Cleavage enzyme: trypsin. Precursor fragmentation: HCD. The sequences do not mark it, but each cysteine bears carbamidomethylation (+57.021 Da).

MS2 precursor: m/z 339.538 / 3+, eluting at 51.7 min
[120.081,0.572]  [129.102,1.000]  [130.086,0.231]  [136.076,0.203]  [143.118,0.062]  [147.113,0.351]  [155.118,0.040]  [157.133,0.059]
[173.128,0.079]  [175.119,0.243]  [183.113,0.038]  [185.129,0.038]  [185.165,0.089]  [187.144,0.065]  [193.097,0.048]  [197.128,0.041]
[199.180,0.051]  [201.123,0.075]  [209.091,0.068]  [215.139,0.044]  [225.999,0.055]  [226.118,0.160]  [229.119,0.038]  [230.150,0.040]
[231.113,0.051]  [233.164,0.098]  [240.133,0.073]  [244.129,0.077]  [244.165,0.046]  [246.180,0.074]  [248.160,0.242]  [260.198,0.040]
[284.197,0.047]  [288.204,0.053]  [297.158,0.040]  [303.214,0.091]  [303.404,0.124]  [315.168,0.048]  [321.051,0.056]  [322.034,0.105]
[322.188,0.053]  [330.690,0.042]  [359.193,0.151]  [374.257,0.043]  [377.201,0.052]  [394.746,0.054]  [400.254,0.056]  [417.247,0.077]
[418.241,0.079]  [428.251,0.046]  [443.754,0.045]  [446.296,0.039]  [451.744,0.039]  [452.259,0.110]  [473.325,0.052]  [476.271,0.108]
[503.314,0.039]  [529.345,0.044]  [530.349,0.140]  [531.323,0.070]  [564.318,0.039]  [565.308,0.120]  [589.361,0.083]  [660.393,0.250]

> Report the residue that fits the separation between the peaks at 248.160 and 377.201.
That is a gap of 129.041, so it matches glutamate (E) (residue mass 129.043).

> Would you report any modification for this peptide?
No, none to report.

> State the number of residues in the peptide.
The peptide is 9 residues long.

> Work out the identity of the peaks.
y1 +K = 147.113; y2 +T = 248.160; y3 +E = 377.201; y4 +V = 476.271; y5 +L = 589.361; y6 +A = 660.393; y7^2 +K = 394.746; y8^2 +D = 452.259; b2 +ID = 229.119; b4 +KA = 428.251; y1-18 = 129.102; y1-17 = 130.086; y2-18 = 230.150; y3-18 = 359.193; y6-17^2 = 322.188; y8-17^2 = 443.754; a2 = 201.123; a4 = 400.254; internal ALV = 284.197; internal DKA = 315.168

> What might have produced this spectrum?
IDKALVETK (very high)

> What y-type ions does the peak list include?
y1, y2, y3, y4, y5, y6, y7 and y8.

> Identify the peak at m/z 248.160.
m/z 248.160, ion y2, the last 2 residues (TK), charge 1+.